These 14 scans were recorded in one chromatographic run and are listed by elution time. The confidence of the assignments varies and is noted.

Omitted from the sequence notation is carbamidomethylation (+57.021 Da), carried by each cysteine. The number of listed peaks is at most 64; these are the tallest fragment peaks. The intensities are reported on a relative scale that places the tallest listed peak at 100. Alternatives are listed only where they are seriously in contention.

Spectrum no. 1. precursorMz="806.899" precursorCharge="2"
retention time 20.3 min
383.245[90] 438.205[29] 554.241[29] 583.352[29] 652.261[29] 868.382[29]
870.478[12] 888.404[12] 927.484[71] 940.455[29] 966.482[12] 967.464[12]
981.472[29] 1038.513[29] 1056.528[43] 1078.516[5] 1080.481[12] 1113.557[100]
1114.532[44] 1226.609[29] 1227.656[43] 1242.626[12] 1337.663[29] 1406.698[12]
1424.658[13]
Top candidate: GNSQLGEGASESLHVK (90%)
Molecular formula: C66H109N21O26 | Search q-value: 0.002
Annotation:
383.245[90][y3+] 438.205[29][?] 554.241[29][?] 583.352[29][y5+] 652.261[29][?] 868.382[29][?]
870.478[12][y8+] 888.404[12][?] 927.484[71][y9+] 940.455[29][?] 966.482[12][?] 967.464[12][?]
981.472[29][?] 1038.513[29][y10-H2O+] 1056.528[43][y10+] 1078.516[5][?] 1080.481[12][?] 1113.557[100][y11+]
1114.532[44][?] 1226.609[29][?] 1227.656[43][?] 1242.626[12][?] 1337.663[29][y13-NH3+] 1406.698[12][?]
1424.658[13][?]

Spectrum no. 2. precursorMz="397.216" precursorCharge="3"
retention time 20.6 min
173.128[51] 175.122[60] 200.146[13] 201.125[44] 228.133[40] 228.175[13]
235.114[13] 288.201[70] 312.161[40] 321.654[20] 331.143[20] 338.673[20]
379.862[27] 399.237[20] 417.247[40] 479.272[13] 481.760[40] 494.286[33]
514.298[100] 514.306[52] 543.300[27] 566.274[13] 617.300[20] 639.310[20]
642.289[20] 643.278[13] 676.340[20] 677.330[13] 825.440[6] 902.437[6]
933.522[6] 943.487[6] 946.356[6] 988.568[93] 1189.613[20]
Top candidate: NIHPVDPELR (99%)
Molecular formula: C52H84N16O16 | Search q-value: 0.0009
Annotation:
173.128[51][?] 175.122[60][y1+] 200.146[13][?] 201.125[44][?] 228.133[40][b2+] 228.175[13][?]
235.114[13][?] 288.201[70][y2+] 312.161[40][?] 321.654[20][?] 331.143[20][?] 338.673[20][b6++]
379.862[27][?] 399.237[20][y3-H2O+] 417.247[40][y3+] 479.272[13][?] 481.760[40][y8++] 494.286[33][?]
514.298[100][y4+] 514.306[52][?] 543.300[27][b5-H2O+] 566.274[13][?] 617.300[20][?] 639.310[20][?]
642.289[20][?] 643.278[13][?] 676.340[20][b6+] 677.330[13][?] 825.440[6][y7+] 902.437[6][b8+]
933.522[6][?] 943.487[6][?] 946.356[6][?] 988.568[93][?] 1189.613[20][?]

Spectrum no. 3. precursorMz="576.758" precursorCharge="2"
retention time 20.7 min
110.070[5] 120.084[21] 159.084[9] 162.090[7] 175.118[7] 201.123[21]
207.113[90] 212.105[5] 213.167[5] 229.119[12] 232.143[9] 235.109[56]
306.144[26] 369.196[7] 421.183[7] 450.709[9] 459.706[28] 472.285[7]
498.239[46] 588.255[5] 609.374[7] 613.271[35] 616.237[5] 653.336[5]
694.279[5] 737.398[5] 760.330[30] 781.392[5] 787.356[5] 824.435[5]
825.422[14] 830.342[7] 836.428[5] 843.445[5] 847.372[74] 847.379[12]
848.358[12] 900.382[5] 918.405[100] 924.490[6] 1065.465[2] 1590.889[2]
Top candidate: SFASFDEHGR (99%)
Molecular formula: C50H69N15O17 | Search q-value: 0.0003
Annotation:
110.070[5][imm. H] 120.084[21][?] 159.084[9][?] 162.090[7][?] 175.118[7][y1+] 201.123[21][?]
207.113[90][a2+] 212.105[5][?] 213.167[5][?] 229.119[12][?] 232.143[9][y2+] 235.109[56][b2+]
306.144[26][b3+] 369.196[7][y3+] 421.183[7][?] 450.709[9][y8-H2O++] 459.706[28][y8++] 472.285[7][?]
498.239[46][y4+] 588.255[5][?] 609.374[7][?] 613.271[35][y5+] 616.237[5][?] 653.336[5][?]
694.279[5][?] 737.398[5][?] 760.330[30][y6+] 781.392[5][?] 787.356[5][?] 824.435[5][?]
825.422[14][?] 830.342[7][y7-NH3+] 836.428[5][?] 843.445[5][?] 847.372[74][y7+] 847.379[12][?]
848.358[12][?] 900.382[5][y8-H2O+] 918.405[100][y8+] 924.490[6][?] 1065.465[2][y9+] 1590.889[2][?]

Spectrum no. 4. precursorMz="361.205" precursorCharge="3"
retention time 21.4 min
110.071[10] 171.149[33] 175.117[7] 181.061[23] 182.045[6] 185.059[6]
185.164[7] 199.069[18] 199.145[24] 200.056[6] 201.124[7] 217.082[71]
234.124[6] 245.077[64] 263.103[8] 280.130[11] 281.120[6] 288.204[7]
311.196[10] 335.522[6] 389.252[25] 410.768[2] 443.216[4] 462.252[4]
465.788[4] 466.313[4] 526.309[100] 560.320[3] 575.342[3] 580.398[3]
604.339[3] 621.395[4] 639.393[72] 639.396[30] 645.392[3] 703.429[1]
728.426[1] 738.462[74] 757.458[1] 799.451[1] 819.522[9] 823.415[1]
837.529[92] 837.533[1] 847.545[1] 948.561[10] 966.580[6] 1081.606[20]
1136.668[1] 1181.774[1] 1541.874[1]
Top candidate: DEVVIHTIR (99%)
Molecular formula: C47H80N14O15 | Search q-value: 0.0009
Annotation:
110.071[10][imm. H] 171.149[33][int VV-CO] 175.117[7][y1+] 181.061[23][?] 182.045[6][?] 185.059[6][?]
185.164[7][?] 199.069[18][?] 199.145[24][int VV] 200.056[6][?] 201.124[7][?] 217.082[71][a2+]
234.124[6][?] 245.077[64][b2+] 263.103[8][?] 280.130[11][?] 281.120[6][?] 288.204[7][y2+]
311.196[10][y5-H2O++] 335.522[6][?] 389.252[25][y3+] 410.768[2][?] 443.216[4][b4+] 462.252[4][?]
465.788[4][?] 466.313[4][?] 526.309[100][y4+] 560.320[3][?] 575.342[3][?] 580.398[3][?]
604.339[3][?] 621.395[4][?] 639.393[72][y5+] 639.396[30][?] 645.392[3][?] 703.429[1][?]
728.426[1][?] 738.462[74][y6+] 757.458[1][?] 799.451[1][?] 819.522[9][y7-H2O+] 823.415[1][?]
837.529[92][y7+] 837.533[1][?] 847.545[1][?] 948.561[10][y8-H2O+] 966.580[6][y8+] 1081.606[20][precursor+]
1136.668[1][?] 1181.774[1][?] 1541.874[1][?]

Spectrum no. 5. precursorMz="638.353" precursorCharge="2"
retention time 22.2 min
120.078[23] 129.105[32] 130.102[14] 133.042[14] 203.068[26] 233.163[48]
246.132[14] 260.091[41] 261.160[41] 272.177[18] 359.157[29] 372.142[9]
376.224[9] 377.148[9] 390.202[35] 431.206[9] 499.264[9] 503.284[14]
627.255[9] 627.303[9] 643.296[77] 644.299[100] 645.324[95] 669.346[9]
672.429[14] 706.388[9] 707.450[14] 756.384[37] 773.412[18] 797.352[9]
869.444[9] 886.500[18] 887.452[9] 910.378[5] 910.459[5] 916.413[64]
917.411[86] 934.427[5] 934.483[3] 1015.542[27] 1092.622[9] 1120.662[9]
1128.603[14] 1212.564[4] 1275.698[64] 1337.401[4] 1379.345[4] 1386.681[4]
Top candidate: FLELKPGDSAAK (90%)
Molecular formula: C58H94N14O18 | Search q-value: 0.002
Annotation:
120.078[23][imm. F] 129.105[32][?] 130.102[14][?] 133.042[14][?] 203.068[26][?] 233.163[48][a2+]
246.132[14][?] 260.091[41][?] 261.160[41][b2+] 272.177[18][?] 359.157[29][?] 372.142[9][?]
376.224[9][y4+] 377.148[9][?] 390.202[35][b3+] 431.206[9][?] 499.264[9][y10-H2O++] 503.284[14][b4+]
627.255[9][?] 627.303[9][y7-H2O+] 643.296[77][?] 644.299[100][?] 645.324[95][y7+] 669.346[9][?]
672.429[14][?] 706.388[9][?] 707.450[14][?] 756.384[37][y8-NH3+] 773.412[18][y8+] 797.352[9][?]
869.444[9][?] 886.500[18][y9+] 887.452[9][?] 910.378[5][?] 910.459[5][?] 916.413[64][?]
917.411[86][?] 934.427[5][?] 934.483[3][?] 1015.542[27][y10+] 1092.622[9][?] 1120.662[9][?]
1128.603[14][?] 1212.564[4][?] 1275.698[64][precursor+] 1337.401[4][?] 1379.345[4][?] 1386.681[4][?]

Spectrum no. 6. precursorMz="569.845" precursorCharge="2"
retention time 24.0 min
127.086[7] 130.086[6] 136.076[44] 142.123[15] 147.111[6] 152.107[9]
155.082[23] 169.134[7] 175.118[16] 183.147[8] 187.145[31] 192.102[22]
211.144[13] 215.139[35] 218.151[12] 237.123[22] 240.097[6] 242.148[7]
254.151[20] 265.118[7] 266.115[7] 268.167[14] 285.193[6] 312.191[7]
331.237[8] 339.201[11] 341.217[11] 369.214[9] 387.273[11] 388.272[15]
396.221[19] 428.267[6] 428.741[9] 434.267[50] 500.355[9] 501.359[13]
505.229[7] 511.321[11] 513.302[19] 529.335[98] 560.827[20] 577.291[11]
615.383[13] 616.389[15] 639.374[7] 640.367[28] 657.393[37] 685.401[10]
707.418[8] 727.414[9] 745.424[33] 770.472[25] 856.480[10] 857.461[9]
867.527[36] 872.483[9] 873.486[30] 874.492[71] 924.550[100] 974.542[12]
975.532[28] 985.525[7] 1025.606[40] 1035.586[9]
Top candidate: LTGPIQPTIAK (50%) / LTGPLQPTIAK (50%)
Annotation, taking the likeliest candidate:
127.086[7][int GP-CO] 130.086[6][y1-NH3+] 136.076[44][?] 142.123[15][?] 147.111[6][y1+] 152.107[9][?]
155.082[23][int GP] 169.134[7][?] 175.118[16][?] 183.147[8][int PI-CO] 187.145[31][a2+] 192.102[22][?]
211.144[13][int PI] 215.139[35][b2+] 218.151[12][y2+] 237.123[22][?] 240.097[6][?] 242.148[7][int IQ]
254.151[20][b3-H2O+] 265.118[7][?] 266.115[7][?] 268.167[14][int GPI] 285.193[6][?] 312.191[7][int PTI]
331.237[8][y3+] 339.201[11][int PIQ] 341.217[11][a4+] 369.214[9][b4+] 387.273[11][?] 388.272[15][?]
396.221[19][int GPIQ] 428.267[6][?] 428.741[9][?] 434.267[50][y8++] 500.355[9][?] 501.359[13][?]
505.229[7][?] 511.321[11][y5-H2O+] 513.302[19][y10++] 529.335[98][y5+] 560.827[20][?] 577.291[11][?]
615.383[13][?] 616.389[15][?] 639.374[7][y6-H2O+] 640.367[28][y6-NH3+] 657.393[37][y6+] 685.401[10][?]
707.418[8][b7+] 727.414[9][?] 745.424[33][?] 770.472[25][y7+] 856.480[10][?] 857.461[9][?]
867.527[36][y8+] 872.483[9][?] 873.486[30][?] 874.492[71][?] 924.550[100][y9+] 974.542[12][?]
975.532[28][b10-NH3+] 985.525[7][?] 1025.606[40][y10+] 1035.586[9][?]

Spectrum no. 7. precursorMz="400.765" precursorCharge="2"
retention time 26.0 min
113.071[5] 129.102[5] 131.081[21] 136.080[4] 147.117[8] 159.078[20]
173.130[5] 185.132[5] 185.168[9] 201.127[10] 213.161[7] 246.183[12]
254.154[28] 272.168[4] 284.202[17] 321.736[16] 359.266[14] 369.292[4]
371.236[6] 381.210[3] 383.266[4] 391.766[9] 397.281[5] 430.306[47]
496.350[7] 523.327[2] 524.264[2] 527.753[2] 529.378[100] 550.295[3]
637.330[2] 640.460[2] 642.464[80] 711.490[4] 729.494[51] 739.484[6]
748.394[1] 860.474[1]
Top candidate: ASIVALVK (99%)
Molecular formula: C37H69N9O10 | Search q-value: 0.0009
Annotation:
113.071[5][?] 129.102[5][y1-H2O+] 131.081[21][a2+] 136.080[4][?] 147.117[8][y1+] 159.078[20][b2+]
173.130[5][int SI-CO] 185.132[5][int AL] 185.168[9][int IV-CO] 201.127[10][int SI] 213.161[7][int IV] 246.183[12][y2+]
254.154[28][b3-H2O+] 272.168[4][b3+] 284.202[17][int IVA] 321.736[16][y6++] 359.266[14][y3+] 369.292[4][?]
371.236[6][b4+] 381.210[3][?] 383.266[4][?] 391.766[9][precursor-H2O++] 397.281[5][?] 430.306[47][y4+]
496.350[7][?] 523.327[2][?] 524.264[2][?] 527.753[2][?] 529.378[100][y5+] 550.295[3][?]
637.330[2][?] 640.460[2][?] 642.464[80][y6+] 711.490[4][y7-H2O+] 729.494[51][y7+] 739.484[6][?]
748.394[1][?] 860.474[1][?]

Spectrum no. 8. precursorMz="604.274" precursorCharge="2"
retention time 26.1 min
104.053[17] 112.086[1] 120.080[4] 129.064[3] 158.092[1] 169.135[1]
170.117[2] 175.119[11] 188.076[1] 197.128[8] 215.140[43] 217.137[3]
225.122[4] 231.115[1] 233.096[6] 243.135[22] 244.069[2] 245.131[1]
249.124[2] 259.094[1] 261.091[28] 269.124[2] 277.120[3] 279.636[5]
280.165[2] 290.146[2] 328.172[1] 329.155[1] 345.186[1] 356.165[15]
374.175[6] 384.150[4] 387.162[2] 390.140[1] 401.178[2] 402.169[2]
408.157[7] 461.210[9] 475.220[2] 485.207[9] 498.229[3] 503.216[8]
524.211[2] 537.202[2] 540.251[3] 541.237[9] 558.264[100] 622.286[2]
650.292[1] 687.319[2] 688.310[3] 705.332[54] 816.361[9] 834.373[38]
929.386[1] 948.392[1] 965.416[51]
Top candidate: EIMEFPGNDR (99%)
Molecular formula: C51H78N14O18S | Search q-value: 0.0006
Annotation:
104.053[17][imm. M] 112.086[1][imm. R-NH3] 120.080[4][imm. F] 129.064[3][?] 158.092[1][y1-NH3+] 169.135[1][?]
170.117[2][?] 175.119[11][y1+] 188.076[1][?] 197.128[8][?] 215.140[43][a2+] 217.137[3][int IM-CO]
225.122[4][b2-H2O+] 231.115[1][?] 233.096[6][int ME-CO] 243.135[22][b2+] 244.069[2][?] 245.131[1][int IM]
249.124[2][int EF-CO] 259.094[1][?] 261.091[28][int ME] 269.124[2][int PGN] 277.120[3][int EF] 279.636[5][y5++]
280.165[2][?] 290.146[2][y2+] 328.172[1][?] 329.155[1][?] 345.186[1][?] 356.165[15][b3-H2O+]
374.175[6][b3+] 384.150[4][int PGND] 387.162[2][y3-NH3+] 390.140[1][?] 401.178[2][?] 402.169[2][?]
408.157[7][int MEF] 461.210[9][y4+] 475.220[2][a4+] 485.207[9][b4-H2O+] 498.229[3][?] 503.216[8][b4+]
524.211[2][?] 537.202[2][?] 540.251[3][y5-H2O+] 541.237[9][y5-NH3+] 558.264[100][y5+] 622.286[2][?]
650.292[1][b5+] 687.319[2][y6-H2O+] 688.310[3][y6-NH3+] 705.332[54][y6+] 816.361[9][y7-H2O+] 834.373[38][y7+]
929.386[1][?] 948.392[1][y8-NH3+] 965.416[51][y8+]

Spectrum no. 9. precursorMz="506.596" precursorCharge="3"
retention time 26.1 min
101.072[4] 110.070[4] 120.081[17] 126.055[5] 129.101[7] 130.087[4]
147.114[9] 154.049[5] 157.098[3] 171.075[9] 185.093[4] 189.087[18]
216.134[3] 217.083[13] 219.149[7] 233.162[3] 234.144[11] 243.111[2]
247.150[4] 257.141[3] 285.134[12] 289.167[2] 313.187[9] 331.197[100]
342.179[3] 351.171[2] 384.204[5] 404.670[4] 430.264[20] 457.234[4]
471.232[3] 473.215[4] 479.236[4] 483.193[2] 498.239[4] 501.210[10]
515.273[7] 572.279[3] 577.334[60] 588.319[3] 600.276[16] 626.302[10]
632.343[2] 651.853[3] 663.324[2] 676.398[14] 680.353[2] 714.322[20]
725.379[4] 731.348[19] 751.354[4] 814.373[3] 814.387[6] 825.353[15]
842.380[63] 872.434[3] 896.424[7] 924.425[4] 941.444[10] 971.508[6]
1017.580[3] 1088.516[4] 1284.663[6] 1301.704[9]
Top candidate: SEFHVNQVFVPSK (99%)
Molecular formula: C70H104N18O20 | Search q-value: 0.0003
Annotation:
101.072[4][imm. Q] 110.070[4][imm. H] 120.081[17][imm. F] 126.055[5][?] 129.101[7][y1-H2O+] 130.087[4][y1-NH3+]
147.114[9][y1+] 154.049[5][?] 157.098[3][y3-H2O++] 171.075[9][?] 185.093[4][int PS] 189.087[18][a2+]
216.134[3][y2-H2O+] 217.083[13][b2+] 219.149[7][?] 233.162[3][?] 234.144[11][y2+] 243.111[2][int NQ]
247.150[4][?] 257.141[3][int FH-CO] 285.134[12][int FH] 289.167[2][y5++] 313.187[9][y3-H2O+] 331.197[100][y3+]
342.179[3][int VNQ] 351.171[2][?] 384.204[5][int FHV] 404.670[4][?] 430.264[20][y4+] 457.234[4][?]
471.232[3][b8++] 473.215[4][a4+] 479.236[4][int HVNQ] 483.193[2][b4-H2O+] 498.239[4][?] 501.210[10][b4+]
515.273[7][?] 572.279[3][a5+] 577.334[60][y5+] 588.319[3][?] 600.276[16][b5+] 626.302[10][?]
632.343[2][?] 651.853[3][?] 663.324[2][?] 676.398[14][y6+] 680.353[2][?] 714.322[20][b6+]
725.379[4][?] 731.348[19][?] 751.354[4][?] 814.373[3][?] 814.387[6][a7+] 825.353[15][b7-NH3+]
842.380[63][b7+] 872.434[3][?] 896.424[7][?] 924.425[4][b8-NH3+] 941.444[10][b8+] 971.508[6][?]
1017.580[3][y9+] 1088.516[4][b9+] 1284.663[6][y11-NH3+] 1301.704[9][y11+]

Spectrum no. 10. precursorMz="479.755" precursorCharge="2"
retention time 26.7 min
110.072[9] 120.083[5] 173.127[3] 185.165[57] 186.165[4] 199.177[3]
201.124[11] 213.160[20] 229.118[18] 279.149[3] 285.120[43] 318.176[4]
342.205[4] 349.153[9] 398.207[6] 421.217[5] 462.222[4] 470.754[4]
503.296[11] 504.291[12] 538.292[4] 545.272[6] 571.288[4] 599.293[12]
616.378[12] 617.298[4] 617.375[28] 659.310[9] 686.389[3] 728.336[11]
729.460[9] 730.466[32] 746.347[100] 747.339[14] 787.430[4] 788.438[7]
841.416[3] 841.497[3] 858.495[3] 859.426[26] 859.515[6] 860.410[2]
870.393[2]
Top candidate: VLSNFIHE (99%)
Molecular formula: C44H67N11O13 | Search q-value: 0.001
Annotation:
110.072[9][imm. H] 120.083[5][imm. F] 173.127[3][int LS-CO] 185.165[57][a2+] 186.165[4][?] 199.177[3][?]
201.124[11][int LS] 213.160[20][b2+] 229.118[18][?] 279.149[3][?] 285.120[43][y2+] 318.176[4][?]
342.205[4][?] 349.153[9][int SNF] 398.207[6][y3+] 421.217[5][y7-H2O++] 462.222[4][?] 470.754[4][precursor-H2O++]
503.296[11][?] 504.291[12][?] 538.292[4][?] 545.272[6][y4+] 571.288[4][?] 599.293[12][?]
616.378[12][?] 617.298[4][?] 617.375[28][?] 659.310[9][y5+] 686.389[3][?] 728.336[11][y6-H2O+]
729.460[9][?] 730.466[32][?] 746.347[100][y6+] 747.339[14][?] 787.430[4][?] 788.438[7][?]
841.416[3][y7-H2O+] 841.497[3][?] 858.495[3][?] 859.426[26][y7+] 859.515[6][?] 860.410[2][?]
870.393[2][?]

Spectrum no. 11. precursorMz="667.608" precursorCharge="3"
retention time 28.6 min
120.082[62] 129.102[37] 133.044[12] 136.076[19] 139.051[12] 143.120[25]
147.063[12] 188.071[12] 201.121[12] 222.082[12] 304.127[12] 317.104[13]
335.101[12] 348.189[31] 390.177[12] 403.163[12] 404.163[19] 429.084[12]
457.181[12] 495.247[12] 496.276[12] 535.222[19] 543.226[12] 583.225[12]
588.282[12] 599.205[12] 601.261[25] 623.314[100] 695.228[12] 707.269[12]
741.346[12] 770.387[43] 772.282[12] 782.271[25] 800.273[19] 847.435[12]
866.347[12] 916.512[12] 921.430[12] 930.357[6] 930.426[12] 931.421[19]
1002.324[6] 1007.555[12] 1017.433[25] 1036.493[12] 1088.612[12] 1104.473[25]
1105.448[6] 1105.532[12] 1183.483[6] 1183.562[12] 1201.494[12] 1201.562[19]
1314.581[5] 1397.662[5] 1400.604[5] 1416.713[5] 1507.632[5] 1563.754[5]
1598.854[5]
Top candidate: CSSSSGFSPSSCFGAFNSK (99%)
Molecular formula: C83H121N23O31S2 | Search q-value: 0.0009
Annotation:
120.082[62][imm. F] 129.102[37][y1-H2O+] 133.044[12][a1+] 136.076[19][?] 139.051[12][?] 143.120[25][?]
147.063[12][?] 188.071[12][?] 201.121[12][?] 222.082[12][?] 304.127[12][?] 317.104[13][?]
335.101[12][b3+] 348.189[31][y3+] 390.177[12][int GAFN] 403.163[12][?] 404.163[19][?] 429.084[12][?]
457.181[12][?] 495.247[12][y4+] 496.276[12][?] 535.222[19][?] 543.226[12][?] 583.225[12][?]
588.282[12][?] 599.205[12][?] 601.261[25][y11++] 623.314[100][y6+] 695.228[12][?] 707.269[12][?]
741.346[12][?] 770.387[43][y7+] 772.282[12][?] 782.271[25][b8-H2O+] 800.273[19][b8+] 847.435[12][?]
866.347[12][?] 916.512[12][?] 921.430[12][?] 930.357[6][?] 930.426[12][y8+] 931.421[19][?]
1002.324[6][?] 1007.555[12][?] 1017.433[25][y9+] 1036.493[12][?] 1088.612[12][?] 1104.473[25][y10+]
1105.448[6][?] 1105.532[12][?] 1183.483[6][?] 1183.562[12][?] 1201.494[12][?] 1201.562[19][?]
1314.581[5][?] 1397.662[5][?] 1400.604[5][?] 1416.713[5][?] 1507.632[5][?] 1563.754[5][?]
1598.854[5][?]

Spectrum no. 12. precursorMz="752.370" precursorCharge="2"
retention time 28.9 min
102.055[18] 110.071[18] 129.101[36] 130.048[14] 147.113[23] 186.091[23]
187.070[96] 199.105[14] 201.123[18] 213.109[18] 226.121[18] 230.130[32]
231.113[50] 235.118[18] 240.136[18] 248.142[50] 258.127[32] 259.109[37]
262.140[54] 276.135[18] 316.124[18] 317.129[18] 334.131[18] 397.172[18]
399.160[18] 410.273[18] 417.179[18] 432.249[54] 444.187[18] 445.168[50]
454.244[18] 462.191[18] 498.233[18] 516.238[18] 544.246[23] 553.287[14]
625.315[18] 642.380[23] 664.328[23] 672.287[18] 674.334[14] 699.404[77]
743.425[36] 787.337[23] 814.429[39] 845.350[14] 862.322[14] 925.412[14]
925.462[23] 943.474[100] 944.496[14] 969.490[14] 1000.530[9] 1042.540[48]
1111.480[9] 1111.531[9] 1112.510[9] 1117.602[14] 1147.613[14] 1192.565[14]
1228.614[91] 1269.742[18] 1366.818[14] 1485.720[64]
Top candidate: QFGEVEDGPLGIDK (99%)
Molecular formula: C66H102N16O24 | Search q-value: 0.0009
Annotation:
102.055[18][imm. E] 110.071[18][?] 129.101[36][y1-H2O+] 130.048[14][?] 147.113[23][y1+] 186.091[23][?]
187.070[96][int GE] 199.105[14][?] 201.123[18][?] 213.109[18][?] 226.121[18][?] 230.130[32][?]
231.113[50][?] 235.118[18][?] 240.136[18][?] 248.142[50][a2+] 258.127[32][b2-H2O+] 259.109[37][b2-NH3+]
262.140[54][y2+] 276.135[18][b2+] 316.124[18][b3-NH3+] 317.129[18][?] 334.131[18][?] 397.172[18][?]
399.160[18][?] 410.273[18][?] 417.179[18][?] 432.249[54][y4+] 444.187[18][b4-H2O+] 445.168[50][b4-NH3+]
454.244[18][?] 462.191[18][b4+] 498.233[18][?] 516.238[18][?] 544.246[23][b5-NH3+] 553.287[14][?]
625.315[18][?] 642.380[23][y6+] 664.328[23][?] 672.287[18][?] 674.334[14][?] 699.404[77][y7+]
743.425[36][?] 787.337[23][?] 814.429[39][y8+] 845.350[14][?] 862.322[14][?] 925.412[14][?]
925.462[23][y9-H2O+] 943.474[100][y9+] 944.496[14][?] 969.490[14][?] 1000.530[9][?] 1042.540[48][y10+]
1111.480[9][?] 1111.531[9][?] 1112.510[9][?] 1117.602[14][?] 1147.613[14][?] 1192.565[14][?]
1228.614[91][y12+] 1269.742[18][?] 1366.818[14][?] 1485.720[64][?]

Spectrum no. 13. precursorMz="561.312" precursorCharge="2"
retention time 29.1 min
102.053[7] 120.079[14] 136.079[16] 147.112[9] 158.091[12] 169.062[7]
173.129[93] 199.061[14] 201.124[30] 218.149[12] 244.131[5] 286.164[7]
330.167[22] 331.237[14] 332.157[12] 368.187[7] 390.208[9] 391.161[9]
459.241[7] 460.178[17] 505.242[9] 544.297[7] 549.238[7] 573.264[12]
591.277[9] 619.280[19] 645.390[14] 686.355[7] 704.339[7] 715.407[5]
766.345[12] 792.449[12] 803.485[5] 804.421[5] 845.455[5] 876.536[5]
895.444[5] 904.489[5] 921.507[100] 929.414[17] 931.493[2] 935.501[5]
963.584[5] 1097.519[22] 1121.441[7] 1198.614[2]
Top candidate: SIEFNSIIAK (99%)
Molecular formula: C51H84N12O16 | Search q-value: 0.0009
Annotation:
102.053[7][?] 120.079[14][imm. F] 136.079[16][?] 147.112[9][y1+] 158.091[12][?] 169.062[7][?]
173.129[93][a2+] 199.061[14][?] 201.124[30][b2+] 218.149[12][y2+] 244.131[5][?] 286.164[7][?]
330.167[22][b3+] 331.237[14][y3+] 332.157[12][?] 368.187[7][?] 390.208[9][?] 391.161[9][int EFN]
459.241[7][?] 460.178[17][?] 505.242[9][?] 544.297[7][?] 549.238[7][?] 573.264[12][b5-H2O+]
591.277[9][b5+] 619.280[19][?] 645.390[14][y6+] 686.355[7][?] 704.339[7][?] 715.407[5][?]
766.345[12][?] 792.449[12][y7+] 803.485[5][?] 804.421[5][?] 845.455[5][?] 876.536[5][?]
895.444[5][?] 904.489[5][b8+] 921.507[100][y8+] 929.414[17][?] 931.493[2][?] 935.501[5][?]
963.584[5][?] 1097.519[22][?] 1121.441[7][?] 1198.614[2][?]

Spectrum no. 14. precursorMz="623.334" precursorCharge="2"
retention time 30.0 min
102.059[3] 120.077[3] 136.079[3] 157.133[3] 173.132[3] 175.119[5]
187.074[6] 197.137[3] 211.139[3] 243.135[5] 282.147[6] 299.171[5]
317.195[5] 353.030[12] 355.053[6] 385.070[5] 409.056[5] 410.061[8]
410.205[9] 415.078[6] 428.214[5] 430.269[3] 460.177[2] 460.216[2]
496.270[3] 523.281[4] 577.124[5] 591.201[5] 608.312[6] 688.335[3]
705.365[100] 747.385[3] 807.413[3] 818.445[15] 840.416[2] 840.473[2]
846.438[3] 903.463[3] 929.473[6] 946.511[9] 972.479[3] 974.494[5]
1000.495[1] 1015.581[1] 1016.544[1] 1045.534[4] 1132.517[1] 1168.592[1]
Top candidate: EGLQLPSGFAAR (99%)
Molecular formula: C55H88N16O17 | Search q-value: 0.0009
Annotation:
102.059[3][?] 120.077[3][?] 136.079[3][?] 157.133[3][?] 173.132[3][?] 175.119[5][y1+]
187.074[6][b2+] 197.137[3][?] 211.139[3][?] 243.135[5][?] 282.147[6][b3-H2O+] 299.171[5][int GLQ]
317.195[5][y3+] 353.030[12][?] 355.053[6][?] 385.070[5][?] 409.056[5][?] 410.061[8][?]
410.205[9][b4-H2O+] 415.078[6][?] 428.214[5][b4+] 430.269[3][?] 460.177[2][?] 460.216[2][int PSGFA]
496.270[3][?] 523.281[4][b5-H2O+] 577.124[5][?] 591.201[5][?] 608.312[6][y6+] 688.335[3][y7-NH3+]
705.365[100][y7+] 747.385[3][?] 807.413[3][?] 818.445[15][y8+] 840.416[2][?] 840.473[2][?]
846.438[3][?] 903.463[3][?] 929.473[6][b9+] 946.511[9][y9+] 972.479[3][?] 974.494[5][?]
1000.495[1][b10+] 1015.581[1][?] 1016.544[1][?] 1045.534[4][?] 1132.517[1][?] 1168.592[1][?]

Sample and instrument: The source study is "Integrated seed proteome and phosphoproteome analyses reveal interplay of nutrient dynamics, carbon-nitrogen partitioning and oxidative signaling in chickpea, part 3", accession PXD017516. Origin (species): Cicer arietinum. The peptides come from proteins digested with trypsin. Instrument used: TripleTOF 6600.